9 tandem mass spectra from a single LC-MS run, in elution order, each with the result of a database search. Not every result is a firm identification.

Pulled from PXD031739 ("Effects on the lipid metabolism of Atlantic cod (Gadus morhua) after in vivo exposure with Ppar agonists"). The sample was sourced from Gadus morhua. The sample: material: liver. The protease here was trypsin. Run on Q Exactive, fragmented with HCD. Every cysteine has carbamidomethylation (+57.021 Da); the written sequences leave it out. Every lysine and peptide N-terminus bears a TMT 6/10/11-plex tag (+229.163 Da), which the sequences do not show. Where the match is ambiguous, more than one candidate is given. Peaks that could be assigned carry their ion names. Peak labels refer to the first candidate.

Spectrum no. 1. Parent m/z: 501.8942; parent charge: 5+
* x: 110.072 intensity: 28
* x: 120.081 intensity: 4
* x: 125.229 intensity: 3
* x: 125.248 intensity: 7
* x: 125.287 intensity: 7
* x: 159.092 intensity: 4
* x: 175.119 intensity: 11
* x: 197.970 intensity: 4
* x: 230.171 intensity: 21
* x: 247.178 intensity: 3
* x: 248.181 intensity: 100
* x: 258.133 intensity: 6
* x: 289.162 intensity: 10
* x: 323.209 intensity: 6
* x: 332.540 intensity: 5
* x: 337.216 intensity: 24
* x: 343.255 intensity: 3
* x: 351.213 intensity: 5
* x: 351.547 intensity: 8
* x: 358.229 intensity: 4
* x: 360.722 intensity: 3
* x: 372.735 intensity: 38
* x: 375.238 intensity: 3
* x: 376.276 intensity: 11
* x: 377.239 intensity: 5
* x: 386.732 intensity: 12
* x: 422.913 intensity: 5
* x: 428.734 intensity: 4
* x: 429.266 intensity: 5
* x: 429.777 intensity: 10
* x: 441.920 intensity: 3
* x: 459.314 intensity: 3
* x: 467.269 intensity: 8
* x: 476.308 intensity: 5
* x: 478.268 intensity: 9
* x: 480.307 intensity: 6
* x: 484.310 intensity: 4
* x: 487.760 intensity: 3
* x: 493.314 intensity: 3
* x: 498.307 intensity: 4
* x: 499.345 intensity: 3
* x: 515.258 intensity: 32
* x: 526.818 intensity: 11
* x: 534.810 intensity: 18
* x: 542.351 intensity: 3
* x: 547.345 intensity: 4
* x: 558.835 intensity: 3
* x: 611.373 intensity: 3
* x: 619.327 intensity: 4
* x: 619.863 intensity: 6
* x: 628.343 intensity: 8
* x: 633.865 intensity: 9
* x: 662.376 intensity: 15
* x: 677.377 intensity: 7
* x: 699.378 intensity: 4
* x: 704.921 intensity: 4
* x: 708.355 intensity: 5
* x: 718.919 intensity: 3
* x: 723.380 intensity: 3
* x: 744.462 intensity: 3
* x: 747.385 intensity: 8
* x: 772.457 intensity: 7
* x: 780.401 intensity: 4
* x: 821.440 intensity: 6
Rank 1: no peptide assigned

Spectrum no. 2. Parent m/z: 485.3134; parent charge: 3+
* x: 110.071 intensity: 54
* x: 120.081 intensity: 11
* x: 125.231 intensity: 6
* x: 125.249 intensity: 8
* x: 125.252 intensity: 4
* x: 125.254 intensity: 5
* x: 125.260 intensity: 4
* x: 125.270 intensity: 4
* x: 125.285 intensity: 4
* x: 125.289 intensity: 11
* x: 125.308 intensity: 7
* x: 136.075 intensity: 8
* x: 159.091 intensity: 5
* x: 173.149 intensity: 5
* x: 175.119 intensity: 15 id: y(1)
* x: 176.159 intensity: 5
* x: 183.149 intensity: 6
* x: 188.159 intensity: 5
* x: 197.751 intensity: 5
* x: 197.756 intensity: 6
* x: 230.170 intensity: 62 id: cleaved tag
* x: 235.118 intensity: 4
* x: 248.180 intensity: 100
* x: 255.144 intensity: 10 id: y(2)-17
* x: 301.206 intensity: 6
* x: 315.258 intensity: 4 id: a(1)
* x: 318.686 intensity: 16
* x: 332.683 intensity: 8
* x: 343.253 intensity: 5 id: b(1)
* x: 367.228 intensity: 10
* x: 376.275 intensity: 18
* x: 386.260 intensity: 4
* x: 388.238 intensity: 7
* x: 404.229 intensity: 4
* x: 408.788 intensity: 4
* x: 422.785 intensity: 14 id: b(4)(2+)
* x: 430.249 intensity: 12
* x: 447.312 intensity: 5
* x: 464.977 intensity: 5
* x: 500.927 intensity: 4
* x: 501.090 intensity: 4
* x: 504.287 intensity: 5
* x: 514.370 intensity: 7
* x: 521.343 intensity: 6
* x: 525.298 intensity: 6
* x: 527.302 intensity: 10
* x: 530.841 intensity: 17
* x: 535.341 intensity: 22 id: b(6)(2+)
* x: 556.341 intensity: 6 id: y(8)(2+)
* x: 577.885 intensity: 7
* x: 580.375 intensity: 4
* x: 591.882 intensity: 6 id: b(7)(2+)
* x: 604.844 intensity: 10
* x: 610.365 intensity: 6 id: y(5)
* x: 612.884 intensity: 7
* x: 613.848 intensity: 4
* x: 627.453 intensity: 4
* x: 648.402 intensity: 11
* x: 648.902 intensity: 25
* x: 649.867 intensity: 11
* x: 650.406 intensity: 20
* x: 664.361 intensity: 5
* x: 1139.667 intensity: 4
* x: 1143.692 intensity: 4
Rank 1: LGSKPQLPR [65%]

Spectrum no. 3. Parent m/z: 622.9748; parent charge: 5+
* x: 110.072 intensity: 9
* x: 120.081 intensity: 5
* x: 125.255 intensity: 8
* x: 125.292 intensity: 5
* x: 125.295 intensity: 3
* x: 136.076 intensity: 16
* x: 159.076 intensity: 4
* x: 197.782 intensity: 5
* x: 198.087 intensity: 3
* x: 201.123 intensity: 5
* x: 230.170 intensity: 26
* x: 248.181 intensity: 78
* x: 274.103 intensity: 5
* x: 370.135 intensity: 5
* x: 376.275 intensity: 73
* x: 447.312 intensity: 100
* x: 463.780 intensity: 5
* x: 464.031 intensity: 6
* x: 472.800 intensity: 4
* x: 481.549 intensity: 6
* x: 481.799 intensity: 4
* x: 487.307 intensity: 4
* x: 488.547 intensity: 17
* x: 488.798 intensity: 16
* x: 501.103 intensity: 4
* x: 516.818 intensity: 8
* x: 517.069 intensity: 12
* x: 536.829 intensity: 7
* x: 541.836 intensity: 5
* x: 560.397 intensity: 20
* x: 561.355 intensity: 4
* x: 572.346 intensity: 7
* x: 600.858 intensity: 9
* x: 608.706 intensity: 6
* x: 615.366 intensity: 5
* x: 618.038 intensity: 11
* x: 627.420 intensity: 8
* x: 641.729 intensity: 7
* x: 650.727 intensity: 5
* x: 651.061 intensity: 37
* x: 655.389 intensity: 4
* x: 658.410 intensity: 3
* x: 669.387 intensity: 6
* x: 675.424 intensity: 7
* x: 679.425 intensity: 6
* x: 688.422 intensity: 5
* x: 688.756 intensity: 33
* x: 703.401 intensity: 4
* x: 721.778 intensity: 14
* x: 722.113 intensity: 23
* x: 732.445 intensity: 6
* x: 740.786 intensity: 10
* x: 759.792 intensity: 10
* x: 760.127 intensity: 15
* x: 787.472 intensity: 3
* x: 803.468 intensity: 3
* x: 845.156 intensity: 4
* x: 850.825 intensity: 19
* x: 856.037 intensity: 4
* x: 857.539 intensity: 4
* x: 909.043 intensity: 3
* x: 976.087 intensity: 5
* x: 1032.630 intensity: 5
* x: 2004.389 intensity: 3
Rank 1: unidentified

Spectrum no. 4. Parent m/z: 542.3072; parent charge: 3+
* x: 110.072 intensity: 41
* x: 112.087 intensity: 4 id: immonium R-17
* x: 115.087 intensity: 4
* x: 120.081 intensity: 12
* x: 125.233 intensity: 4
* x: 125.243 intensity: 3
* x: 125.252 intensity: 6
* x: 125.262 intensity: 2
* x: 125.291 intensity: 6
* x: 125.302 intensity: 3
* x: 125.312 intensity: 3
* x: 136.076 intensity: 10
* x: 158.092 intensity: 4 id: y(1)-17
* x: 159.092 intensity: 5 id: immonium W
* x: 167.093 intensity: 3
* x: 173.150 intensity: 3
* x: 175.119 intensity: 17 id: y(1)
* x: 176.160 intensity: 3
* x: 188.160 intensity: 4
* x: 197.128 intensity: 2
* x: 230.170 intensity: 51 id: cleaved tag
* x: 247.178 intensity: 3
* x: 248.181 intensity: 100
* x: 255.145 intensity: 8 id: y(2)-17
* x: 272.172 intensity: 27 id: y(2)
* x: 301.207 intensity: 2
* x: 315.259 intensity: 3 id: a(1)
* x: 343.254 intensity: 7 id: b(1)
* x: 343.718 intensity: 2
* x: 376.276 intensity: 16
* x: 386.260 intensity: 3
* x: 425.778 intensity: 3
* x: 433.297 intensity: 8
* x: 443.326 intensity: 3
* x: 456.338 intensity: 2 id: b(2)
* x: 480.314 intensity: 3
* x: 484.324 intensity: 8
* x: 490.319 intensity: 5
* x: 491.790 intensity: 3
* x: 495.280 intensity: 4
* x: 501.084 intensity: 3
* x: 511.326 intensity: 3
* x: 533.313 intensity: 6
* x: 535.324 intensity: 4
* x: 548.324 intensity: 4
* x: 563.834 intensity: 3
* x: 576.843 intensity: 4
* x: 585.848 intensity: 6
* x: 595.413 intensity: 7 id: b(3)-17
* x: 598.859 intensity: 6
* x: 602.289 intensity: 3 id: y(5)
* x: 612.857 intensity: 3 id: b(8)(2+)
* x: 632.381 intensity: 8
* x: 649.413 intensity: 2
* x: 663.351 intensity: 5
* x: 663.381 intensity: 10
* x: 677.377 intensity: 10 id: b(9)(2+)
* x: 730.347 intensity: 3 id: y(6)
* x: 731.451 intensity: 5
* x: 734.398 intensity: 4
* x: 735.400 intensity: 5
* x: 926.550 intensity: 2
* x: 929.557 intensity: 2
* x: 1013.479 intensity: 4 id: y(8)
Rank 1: ILRPWQNSEPR [95%]

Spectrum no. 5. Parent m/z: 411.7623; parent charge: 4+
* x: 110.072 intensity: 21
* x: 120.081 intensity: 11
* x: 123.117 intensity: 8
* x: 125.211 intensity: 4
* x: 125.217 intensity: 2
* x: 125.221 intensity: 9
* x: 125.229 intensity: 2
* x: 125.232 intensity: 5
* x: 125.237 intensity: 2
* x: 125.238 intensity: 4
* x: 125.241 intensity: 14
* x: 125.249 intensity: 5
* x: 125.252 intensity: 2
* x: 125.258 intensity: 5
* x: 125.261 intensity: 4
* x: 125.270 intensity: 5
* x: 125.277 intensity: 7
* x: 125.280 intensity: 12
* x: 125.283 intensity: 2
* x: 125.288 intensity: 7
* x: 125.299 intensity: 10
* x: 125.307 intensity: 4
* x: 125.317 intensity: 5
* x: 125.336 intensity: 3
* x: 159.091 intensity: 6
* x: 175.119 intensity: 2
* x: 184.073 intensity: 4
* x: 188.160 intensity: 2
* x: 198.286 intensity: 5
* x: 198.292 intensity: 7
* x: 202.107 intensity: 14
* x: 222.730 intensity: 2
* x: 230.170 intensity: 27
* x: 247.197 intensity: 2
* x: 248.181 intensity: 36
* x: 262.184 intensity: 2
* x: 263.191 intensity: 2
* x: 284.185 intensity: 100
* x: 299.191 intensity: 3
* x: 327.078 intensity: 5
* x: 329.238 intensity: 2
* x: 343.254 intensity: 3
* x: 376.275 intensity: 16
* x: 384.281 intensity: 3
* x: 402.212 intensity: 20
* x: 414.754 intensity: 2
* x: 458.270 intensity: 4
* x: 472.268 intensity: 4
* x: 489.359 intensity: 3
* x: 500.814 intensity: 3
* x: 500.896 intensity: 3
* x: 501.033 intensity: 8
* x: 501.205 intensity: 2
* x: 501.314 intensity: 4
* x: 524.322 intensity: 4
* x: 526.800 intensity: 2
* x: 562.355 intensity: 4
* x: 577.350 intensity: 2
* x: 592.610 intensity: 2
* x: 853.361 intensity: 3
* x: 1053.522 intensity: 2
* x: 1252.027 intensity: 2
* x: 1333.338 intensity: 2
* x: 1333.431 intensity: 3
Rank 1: unassigned

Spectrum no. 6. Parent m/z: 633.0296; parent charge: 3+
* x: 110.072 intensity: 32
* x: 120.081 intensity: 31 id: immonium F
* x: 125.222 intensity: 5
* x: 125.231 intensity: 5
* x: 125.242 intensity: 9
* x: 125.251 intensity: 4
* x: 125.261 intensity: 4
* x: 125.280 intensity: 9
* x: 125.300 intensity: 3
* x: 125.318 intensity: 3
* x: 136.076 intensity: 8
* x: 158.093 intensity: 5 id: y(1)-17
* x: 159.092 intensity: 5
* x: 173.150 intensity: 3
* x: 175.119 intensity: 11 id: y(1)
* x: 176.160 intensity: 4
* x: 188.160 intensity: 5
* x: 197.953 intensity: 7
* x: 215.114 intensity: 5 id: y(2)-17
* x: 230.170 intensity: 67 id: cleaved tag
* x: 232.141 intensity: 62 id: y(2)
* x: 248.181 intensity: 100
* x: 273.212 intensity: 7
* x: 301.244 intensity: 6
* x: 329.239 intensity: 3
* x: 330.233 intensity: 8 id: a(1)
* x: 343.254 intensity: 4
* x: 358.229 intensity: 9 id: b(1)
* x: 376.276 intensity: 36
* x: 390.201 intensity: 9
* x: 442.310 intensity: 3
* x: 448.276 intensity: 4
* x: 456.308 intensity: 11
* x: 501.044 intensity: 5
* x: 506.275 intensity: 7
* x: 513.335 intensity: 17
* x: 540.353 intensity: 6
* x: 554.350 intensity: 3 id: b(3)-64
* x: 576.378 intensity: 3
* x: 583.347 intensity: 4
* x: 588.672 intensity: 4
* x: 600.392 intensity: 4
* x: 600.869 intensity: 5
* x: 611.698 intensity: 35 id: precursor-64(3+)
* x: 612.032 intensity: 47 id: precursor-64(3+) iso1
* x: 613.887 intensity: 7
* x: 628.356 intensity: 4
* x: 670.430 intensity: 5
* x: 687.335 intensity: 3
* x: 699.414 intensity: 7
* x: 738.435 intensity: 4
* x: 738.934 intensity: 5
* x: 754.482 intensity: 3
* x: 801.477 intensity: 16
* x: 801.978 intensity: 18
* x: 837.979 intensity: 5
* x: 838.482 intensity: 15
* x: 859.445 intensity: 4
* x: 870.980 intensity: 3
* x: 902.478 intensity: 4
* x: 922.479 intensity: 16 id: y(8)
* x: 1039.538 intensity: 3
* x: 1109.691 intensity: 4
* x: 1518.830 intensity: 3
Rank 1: QM(ox)LKPAFLFDGR [55%]

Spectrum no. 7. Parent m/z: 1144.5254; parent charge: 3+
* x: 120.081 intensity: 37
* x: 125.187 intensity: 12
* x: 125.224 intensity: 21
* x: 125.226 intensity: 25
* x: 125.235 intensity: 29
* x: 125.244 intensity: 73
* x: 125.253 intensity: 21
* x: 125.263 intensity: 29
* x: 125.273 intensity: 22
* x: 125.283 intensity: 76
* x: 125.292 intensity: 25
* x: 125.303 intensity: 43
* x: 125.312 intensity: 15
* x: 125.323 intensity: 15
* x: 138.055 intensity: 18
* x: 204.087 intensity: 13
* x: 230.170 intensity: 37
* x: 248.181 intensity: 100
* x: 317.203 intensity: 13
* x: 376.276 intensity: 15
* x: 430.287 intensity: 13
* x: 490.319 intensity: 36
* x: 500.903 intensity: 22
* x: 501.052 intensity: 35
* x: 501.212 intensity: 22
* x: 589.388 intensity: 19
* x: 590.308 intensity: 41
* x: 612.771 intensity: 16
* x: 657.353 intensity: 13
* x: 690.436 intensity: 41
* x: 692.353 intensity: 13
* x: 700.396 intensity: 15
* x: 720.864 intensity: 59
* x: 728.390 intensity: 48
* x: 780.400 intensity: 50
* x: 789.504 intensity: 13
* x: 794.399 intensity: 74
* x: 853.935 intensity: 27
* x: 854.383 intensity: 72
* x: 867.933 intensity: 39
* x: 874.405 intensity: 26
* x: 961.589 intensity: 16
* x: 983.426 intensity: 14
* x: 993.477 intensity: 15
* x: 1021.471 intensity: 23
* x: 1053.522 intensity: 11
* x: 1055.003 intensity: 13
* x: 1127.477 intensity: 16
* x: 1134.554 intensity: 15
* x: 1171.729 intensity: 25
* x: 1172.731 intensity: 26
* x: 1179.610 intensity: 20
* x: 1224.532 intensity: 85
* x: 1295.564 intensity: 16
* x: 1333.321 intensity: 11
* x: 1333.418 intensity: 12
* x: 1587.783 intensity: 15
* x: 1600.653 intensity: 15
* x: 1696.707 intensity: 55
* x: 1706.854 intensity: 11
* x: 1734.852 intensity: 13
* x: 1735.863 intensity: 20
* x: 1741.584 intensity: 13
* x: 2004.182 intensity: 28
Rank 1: none found

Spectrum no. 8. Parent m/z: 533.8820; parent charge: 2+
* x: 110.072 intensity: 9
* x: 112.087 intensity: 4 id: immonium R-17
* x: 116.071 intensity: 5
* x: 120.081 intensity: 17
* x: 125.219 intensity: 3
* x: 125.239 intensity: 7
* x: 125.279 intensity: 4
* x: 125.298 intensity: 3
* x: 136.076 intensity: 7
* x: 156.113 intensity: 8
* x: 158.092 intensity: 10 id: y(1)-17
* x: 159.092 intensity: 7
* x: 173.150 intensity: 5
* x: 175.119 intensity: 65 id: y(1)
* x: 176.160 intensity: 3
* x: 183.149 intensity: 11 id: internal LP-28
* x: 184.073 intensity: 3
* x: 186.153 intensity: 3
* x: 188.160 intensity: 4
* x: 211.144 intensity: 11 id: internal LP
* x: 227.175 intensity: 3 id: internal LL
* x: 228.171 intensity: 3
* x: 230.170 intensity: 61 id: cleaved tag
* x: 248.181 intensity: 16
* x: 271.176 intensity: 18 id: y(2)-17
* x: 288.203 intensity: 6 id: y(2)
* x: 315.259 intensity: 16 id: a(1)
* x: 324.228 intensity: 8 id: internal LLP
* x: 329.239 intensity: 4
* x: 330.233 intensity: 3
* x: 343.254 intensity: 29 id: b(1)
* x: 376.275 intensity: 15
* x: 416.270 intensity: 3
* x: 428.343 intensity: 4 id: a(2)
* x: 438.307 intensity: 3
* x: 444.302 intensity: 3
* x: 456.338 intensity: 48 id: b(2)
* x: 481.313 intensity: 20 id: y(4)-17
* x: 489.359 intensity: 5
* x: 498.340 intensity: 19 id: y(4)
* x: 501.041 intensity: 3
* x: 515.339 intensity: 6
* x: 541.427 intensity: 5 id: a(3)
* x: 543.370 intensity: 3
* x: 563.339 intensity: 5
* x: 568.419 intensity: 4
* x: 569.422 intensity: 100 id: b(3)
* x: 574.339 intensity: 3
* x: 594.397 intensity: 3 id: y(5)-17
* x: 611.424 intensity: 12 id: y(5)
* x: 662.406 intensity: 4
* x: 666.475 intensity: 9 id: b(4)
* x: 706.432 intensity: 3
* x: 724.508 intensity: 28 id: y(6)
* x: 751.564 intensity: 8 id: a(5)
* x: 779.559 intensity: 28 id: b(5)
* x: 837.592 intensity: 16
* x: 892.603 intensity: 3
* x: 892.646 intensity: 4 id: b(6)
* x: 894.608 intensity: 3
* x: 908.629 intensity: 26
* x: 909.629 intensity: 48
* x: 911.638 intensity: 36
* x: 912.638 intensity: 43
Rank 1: LLLPILR [75%]

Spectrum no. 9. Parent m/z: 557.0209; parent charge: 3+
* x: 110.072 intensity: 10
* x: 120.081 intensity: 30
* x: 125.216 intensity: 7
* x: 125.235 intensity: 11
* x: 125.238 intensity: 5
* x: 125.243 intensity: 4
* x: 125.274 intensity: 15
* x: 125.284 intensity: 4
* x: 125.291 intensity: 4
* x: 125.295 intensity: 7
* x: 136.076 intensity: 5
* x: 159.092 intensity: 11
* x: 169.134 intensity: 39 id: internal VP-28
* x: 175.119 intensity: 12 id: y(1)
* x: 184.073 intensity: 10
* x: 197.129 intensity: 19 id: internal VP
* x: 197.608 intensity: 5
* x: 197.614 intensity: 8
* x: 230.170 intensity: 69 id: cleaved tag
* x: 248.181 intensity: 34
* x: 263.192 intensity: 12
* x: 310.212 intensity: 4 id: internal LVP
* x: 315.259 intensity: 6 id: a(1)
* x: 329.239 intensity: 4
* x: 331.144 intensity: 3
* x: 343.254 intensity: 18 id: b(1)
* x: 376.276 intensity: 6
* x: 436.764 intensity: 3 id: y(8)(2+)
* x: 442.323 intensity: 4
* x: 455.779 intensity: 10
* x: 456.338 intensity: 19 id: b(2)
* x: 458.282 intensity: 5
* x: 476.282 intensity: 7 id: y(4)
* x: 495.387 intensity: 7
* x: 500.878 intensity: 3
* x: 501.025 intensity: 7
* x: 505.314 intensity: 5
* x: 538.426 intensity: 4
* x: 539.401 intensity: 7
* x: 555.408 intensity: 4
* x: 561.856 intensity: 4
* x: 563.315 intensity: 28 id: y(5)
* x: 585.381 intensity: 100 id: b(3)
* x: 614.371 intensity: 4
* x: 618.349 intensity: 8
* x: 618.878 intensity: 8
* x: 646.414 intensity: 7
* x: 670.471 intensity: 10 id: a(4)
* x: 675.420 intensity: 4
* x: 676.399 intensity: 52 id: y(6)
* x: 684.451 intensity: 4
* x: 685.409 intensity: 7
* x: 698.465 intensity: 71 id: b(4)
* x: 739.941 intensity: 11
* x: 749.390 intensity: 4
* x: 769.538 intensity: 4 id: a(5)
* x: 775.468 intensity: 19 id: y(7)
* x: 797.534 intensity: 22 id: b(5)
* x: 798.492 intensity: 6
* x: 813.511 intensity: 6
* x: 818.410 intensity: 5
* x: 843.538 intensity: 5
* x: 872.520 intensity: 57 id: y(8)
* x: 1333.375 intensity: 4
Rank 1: LLELVPVLSSTLR [99%]